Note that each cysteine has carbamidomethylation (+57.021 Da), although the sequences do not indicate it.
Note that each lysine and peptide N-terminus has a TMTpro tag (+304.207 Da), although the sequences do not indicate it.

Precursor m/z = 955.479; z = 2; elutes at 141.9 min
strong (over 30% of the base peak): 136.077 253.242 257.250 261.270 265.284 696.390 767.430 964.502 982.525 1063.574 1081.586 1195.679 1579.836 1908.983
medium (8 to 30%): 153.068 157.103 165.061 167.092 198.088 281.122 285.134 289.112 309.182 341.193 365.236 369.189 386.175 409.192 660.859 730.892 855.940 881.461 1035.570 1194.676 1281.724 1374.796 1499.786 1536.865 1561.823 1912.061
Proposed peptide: DLYANTVLSGGTTMY 99%
Modified residues: only the fixed ones
Calculated monoisotopic mass: 1908.9464 Da
Intensity explained: 38%
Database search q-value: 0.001
Neutral mass: 1908.943 Da
What each peak is: b7 1081.586; b7-H2O 1063.574; Imm-Y 136.077; b6-H2O 964.502; b6 982.525; b4 767.430; b3 696.390; b13-H2O 1579.836; b9 1281.724; b5 881.461; b8 1194.676

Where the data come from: Sample source (organism): Cricetulus griseus. The sample: run type: fraction series; strain: CHO-K1 GS; material: cells; extract: tryptic peptides, high pH reversed-phase fraction; fraction: fraction 2. Proteins were proteolysed with trypsin. The instrument was timsTOF Pro.